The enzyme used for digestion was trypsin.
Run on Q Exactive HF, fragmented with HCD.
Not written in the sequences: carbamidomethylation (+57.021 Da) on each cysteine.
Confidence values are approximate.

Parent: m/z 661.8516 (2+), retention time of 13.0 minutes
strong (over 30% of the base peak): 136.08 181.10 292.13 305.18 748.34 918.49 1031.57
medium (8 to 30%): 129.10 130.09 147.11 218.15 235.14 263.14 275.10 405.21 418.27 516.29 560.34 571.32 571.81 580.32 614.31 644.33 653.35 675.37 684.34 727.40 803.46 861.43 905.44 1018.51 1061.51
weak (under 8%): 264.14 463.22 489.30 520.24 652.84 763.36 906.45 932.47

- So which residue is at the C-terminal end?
  It is lysine (K).

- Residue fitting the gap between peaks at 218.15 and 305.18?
  The difference is 87.03, which corresponds to serine (S), residue mass 87.03.

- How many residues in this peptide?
  12 residues.

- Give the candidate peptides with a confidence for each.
  YQLDKDAAISAK (0.99)

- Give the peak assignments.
  1031.57 is y(10)+, 292.13 is b(2)+, 136.08 is imm. Y, 918.49 is y(9)+, 305.18 is y(3)+, 129.10 is y(1)-H2O+, 571.81 is y(11)-NH3++, 147.11 is y(1)+, 803.46 is y(8)+, 516.29 is y(10)++, 675.37 is y(7)+, 580.32 is y(11)++, 218.15 is y(2)+, 905.44 is b(8)+, 275.10 is b(2)-NH3+, 1018.51 is b(9)+, 571.32 is y(11)-H2O++, 130.09 is y(1)-NH3+, 560.34 is y(6)+, 405.21 is b(3)+, 418.27 is y(4)+, 520.24 is b(4)+, 489.30 is y(5)+, 763.36 is b(6)+, 264.14 is a(2)+
Likely co-fragmented peptide: YVEAIGGM(ox)SPQR (2+, m/z 662.32): 263.14 is b(2)+, 463.22 is b(4)+, 748.34 is y(7)+, 861.43 is y(8)+, 932.47 is y(9)+, 1061.51 is y(10)+